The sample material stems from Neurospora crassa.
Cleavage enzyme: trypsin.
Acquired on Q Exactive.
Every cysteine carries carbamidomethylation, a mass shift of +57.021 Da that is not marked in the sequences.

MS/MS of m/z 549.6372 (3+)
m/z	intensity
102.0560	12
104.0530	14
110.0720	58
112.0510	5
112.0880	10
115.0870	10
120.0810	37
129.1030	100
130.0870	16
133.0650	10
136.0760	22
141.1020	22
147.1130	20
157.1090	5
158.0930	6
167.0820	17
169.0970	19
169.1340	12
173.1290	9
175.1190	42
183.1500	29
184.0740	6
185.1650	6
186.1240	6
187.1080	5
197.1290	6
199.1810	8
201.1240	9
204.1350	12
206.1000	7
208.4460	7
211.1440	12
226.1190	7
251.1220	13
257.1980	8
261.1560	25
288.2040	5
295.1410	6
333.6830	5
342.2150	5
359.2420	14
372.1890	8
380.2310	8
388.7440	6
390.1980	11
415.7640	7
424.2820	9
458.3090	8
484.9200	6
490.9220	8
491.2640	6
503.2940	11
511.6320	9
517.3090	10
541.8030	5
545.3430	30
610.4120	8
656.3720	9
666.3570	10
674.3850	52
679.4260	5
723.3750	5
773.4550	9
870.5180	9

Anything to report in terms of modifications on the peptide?
Yes. On the peptide: phosphorylation on S7.

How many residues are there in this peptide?
The peptide is 15 residues long.

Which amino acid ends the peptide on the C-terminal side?
It is arginine (R).

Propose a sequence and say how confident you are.
KKKPAGS[Phospho]PVESVAIR (confident, 99%)

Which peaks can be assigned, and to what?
{"175.1190": "y1", "288.2040": "y2", "359.2420": "y3", "458.3090": "y4", "545.3430": "y5", "674.3850": "y6", "773.4550": "y7", "257.1980": "b2", "129.1030": "b2++", "610.4120": "b6", "157.1090": "y1-H2O", "158.0930": "y1-NH3", "342.2150": "y3-NH3", "656.3720": "y6-H2O", "679.4260": "b7-H3PO4", "388.7440": "b8-H3PO4++", "226.1190": "int(PAG)", "102.0560": "Imm-E", "112.0880": "Imm-R-NH3"}

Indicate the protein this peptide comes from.
LPXTG-domain-containing protein (NCU01289, Q7S7F8), residues 572 to 586.